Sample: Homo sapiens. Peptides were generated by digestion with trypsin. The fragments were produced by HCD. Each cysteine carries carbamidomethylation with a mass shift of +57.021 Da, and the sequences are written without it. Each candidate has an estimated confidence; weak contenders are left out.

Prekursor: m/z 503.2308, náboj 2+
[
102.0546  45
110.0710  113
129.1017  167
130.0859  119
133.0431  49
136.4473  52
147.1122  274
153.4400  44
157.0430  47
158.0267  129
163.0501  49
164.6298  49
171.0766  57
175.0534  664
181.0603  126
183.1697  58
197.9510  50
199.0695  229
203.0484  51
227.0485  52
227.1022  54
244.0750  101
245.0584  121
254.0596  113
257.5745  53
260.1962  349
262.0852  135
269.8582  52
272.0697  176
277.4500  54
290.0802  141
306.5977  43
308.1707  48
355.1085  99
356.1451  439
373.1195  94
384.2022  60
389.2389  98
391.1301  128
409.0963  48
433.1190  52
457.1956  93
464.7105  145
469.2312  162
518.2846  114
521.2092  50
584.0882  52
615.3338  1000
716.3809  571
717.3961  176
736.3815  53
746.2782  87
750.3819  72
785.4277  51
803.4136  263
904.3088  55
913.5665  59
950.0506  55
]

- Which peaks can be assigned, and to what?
  m/z 147.1122: y1+
m/z 260.1962: y2+
m/z 389.2389: y3+
m/z 518.2846: y4+
m/z 615.3338: y5+
m/z 308.1707: y5++
m/z 716.3809: y6+
m/z 803.4136: y7+
m/z 203.0484: b1+
m/z 290.0802: b2+
m/z 391.1301: b3+
m/z 129.1017: y1-H2O+
m/z 130.0859: y1-NH3+
m/z 272.0697: b2-H2O+
m/z 373.1195: b3-H2O+
m/z 175.0534: a1+
m/z 262.0852: a2+
m/z 227.1022: internal PE
m/z 356.1451: internal PEE
m/z 457.1956: internal TPEE
m/z 469.2312: internal PEEI
m/z 102.0546: immonium E
m/z 133.0431: immonium C(cam)

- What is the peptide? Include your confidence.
  (+42.01)-CSTPEEIK
Confidence in the match: very strong, 99%
Other contenders: nothing close

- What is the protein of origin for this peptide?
  Destrin (DSTN, P60981), residues 23 to 30.